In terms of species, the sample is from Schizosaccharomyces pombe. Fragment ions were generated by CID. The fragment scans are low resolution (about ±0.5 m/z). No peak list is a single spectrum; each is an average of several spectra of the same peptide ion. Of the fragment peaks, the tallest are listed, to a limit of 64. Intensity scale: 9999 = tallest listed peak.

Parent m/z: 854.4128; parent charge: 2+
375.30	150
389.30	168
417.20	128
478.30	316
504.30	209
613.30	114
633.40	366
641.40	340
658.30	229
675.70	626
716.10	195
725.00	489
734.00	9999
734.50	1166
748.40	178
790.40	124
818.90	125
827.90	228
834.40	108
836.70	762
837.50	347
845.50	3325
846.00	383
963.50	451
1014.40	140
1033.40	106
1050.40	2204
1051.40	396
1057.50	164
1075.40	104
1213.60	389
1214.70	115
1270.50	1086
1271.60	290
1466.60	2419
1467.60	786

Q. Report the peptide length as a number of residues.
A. It contains 15 residues.

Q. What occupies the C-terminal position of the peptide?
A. Arginine, i.e. R.

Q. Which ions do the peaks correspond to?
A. [(375.30, "y3"), (504.30, "y4"), (633.40, "y5"), (748.40, "y6"), (963.50, "y8"), (1050.40, "y9"), (1213.60, "y10"), (1270.50, "y11"), (1466.60, "y13"), (734.00, "y13 2+"), (658.30, "b6"), (1075.40, "b10"), (725.00, "y13-H2O 2+"), (478.30, "b5-NH3"), (641.40, "b6-NH3"), (1057.50, "b10-H2O"), (845.50, "prec-H2O 2+"), (1051.40, "y9 13C"), (1214.70, "y10 13C"), (1271.60, "y11 13C"), (1467.60, "y13 13C")]

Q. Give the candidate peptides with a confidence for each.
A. QIPVGYSTNDEEVTR 99%

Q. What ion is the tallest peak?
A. That's y13 2+ at m/z 734.00, in other words the last 13 residues (PVGYSTNDEEVTR), charge 2+.

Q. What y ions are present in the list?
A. y3, y4, y5, y6, y8, y9, y10, y11 and y13.